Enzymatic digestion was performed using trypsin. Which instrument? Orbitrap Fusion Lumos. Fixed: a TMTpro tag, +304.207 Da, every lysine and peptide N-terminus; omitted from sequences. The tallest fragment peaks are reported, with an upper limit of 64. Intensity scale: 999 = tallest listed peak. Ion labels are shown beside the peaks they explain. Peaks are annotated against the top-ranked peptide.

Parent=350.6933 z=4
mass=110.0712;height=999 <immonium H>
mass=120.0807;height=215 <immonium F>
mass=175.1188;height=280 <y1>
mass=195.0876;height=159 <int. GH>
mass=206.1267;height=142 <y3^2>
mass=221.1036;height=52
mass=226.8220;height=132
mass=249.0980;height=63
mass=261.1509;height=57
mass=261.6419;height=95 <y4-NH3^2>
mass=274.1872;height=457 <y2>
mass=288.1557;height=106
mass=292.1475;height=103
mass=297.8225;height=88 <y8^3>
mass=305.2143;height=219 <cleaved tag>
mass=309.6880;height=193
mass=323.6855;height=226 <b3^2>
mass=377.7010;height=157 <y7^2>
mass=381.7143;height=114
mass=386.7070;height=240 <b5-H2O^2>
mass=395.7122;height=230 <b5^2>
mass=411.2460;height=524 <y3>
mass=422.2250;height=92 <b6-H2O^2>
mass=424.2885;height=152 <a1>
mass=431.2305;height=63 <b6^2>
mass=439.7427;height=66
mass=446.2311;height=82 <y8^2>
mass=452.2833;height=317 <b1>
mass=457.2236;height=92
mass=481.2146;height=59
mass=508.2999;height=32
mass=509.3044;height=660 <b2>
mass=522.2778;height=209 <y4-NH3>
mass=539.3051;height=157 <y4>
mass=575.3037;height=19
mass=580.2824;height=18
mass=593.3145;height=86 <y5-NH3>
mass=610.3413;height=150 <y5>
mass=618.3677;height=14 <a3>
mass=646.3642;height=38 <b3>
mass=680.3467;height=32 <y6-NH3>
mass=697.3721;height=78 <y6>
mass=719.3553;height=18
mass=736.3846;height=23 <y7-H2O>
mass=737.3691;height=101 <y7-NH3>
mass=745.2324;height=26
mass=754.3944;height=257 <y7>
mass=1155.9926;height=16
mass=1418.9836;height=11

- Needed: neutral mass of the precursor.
  The m/z less the proton mass (1.00728), all multiplied by 4, is 1398.744 Da.

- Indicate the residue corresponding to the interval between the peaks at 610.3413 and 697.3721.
  A gap of 87.0308 fits serine (S), residue mass 87.0320.

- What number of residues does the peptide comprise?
  Length: 10 residues.

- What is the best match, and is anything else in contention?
  FGHGSAQHVR
Probability: 0.99

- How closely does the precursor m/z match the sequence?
  The deviation from the calculated m/z of 350.6933 is 0.0 ppm.

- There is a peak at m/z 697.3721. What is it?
  The peak at m/z 697.3721 is assigned to y6, which represents the last 6 residues (SAQHVR), charge 1+.

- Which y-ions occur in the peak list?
  y1, y2, y3, y4, y5, y6, y7 and y8.

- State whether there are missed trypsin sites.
  Missed cleavages: none.